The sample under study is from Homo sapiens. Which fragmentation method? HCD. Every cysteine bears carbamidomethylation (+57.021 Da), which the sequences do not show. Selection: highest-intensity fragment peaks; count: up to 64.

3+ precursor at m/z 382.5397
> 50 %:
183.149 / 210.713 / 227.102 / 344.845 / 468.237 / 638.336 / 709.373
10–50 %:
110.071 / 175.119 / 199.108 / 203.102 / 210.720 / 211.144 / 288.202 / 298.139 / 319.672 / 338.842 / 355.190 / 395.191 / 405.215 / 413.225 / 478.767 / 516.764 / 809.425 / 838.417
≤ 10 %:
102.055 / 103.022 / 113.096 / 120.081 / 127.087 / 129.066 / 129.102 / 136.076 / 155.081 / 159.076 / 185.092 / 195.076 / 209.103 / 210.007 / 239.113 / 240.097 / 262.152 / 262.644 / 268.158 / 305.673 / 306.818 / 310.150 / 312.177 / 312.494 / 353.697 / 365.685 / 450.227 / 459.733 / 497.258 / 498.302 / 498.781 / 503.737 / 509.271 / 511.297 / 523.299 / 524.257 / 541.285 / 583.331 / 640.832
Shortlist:
1. LPPEAPQTHR (0.99)
Source protein: Autism susceptibility gene 2 protein (AUTS2, Q8WXX7); Location: 992-1001; Species: Homo sapiens; Precursor neutral mass: 1144.597 Da; Order taken from the database: none
Identified fragments:
* 468.237 = y8^2
* 638.336 = y5
* 709.373 = y6
* 183.149 = a2
* 344.845 = y9^3
* 227.102 = int(PE)
* 175.119 = y1
* 110.071 = imm H
* 516.764 = y9^2
* 298.139 = int(PEA)
* 838.417 = y7
* 199.108 = int(PE-CO)
* 413.225 = y3
* 211.144 = b2
* 319.672 = y5^2
* 395.191 = int(PPEA)
* 355.190 = y6^2
* 102.055 = imm E
* 312.177 = y2
* 524.257 = y4-NH3
* 239.113 = int(TH)
* 541.285 = y4
* 312.494 = y8^3